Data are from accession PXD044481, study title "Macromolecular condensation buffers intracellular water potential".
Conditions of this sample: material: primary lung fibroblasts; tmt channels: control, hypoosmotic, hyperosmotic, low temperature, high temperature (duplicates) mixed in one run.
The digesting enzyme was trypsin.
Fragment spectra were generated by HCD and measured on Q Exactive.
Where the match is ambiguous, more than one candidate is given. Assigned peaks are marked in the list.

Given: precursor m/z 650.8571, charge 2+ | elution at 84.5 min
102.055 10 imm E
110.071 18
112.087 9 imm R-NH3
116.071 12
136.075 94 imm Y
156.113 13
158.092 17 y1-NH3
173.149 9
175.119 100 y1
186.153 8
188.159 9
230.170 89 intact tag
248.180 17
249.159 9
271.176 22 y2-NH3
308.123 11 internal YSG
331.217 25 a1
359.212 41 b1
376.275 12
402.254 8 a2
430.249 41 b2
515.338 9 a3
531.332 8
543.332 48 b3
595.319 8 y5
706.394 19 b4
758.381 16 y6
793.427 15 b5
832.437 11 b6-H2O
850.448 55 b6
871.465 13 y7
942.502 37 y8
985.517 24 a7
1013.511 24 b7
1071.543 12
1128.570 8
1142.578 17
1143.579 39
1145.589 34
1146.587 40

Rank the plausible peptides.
{"[+229.1629]-EAIYSGYIR": "99%"}

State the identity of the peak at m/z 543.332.
m/z 543.332 is identified as b3, representing the first 3 residues (EAI), charge 1+.